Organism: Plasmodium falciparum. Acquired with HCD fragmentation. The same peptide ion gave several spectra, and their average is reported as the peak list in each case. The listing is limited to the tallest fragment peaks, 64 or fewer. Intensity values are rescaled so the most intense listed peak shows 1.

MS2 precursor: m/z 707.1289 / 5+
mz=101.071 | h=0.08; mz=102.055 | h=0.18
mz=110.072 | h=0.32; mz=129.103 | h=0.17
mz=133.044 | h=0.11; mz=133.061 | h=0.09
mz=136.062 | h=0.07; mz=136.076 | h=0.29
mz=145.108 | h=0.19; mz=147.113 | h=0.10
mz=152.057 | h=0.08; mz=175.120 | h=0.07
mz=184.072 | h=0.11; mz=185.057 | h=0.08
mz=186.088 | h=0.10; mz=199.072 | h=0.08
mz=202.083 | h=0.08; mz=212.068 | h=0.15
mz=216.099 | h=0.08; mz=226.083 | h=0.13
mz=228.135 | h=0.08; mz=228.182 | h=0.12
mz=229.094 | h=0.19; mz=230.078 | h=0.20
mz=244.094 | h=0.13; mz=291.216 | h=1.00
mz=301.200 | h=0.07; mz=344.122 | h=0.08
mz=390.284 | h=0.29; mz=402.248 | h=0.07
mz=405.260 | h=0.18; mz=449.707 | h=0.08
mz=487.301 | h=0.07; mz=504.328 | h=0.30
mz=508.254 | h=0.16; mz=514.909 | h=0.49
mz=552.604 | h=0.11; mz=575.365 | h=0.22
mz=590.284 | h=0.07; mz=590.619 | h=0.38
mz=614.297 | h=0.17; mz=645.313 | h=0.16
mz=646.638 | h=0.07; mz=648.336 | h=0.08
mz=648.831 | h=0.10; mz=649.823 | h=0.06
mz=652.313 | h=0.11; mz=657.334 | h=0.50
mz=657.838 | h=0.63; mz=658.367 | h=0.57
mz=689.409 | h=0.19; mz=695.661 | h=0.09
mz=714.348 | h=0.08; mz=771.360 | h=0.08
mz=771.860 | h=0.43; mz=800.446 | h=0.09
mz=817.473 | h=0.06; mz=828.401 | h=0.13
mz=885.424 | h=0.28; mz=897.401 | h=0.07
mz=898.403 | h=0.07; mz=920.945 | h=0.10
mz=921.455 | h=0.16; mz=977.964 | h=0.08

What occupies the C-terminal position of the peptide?
K, that is, lysine.

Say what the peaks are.
291.216: y1
390.284: y2
504.328: y3
575.365: y4
689.409: y5
817.473: y6
508.254: b3
645.313: b4
897.401: b6
649.823: b8++
714.348: b9++
771.860: b10++
514.909: b10+++
828.401: b11++
552.604: b11+++
885.424: b12++
590.619: b12+++
920.945: b13++
614.297: b13+++
977.964: b14++
652.313: b14+++
771.360: b17+++
487.301: y3-NH3
800.446: y6-NH3
186.088: int(NA)
216.099: int(NE-CO)
226.083: int(NE-H2O)
228.135: int(IN)
229.094: int(NN)
244.094: int(NE)
402.248: int(K(+144.10)E)
101.071: imm(Q)
102.055: imm(E)
110.072: imm(H)
133.044: imm(C(cam))
136.076: imm(Y)
145.108: cleaved tag
898.403: b6 isotope
921.455: b13++ isotope

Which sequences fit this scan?
- (+144.10)-AYEHHDK(+144.10)EEDINANENNNC(+57.02)EQNANVK(+144.10) [99%]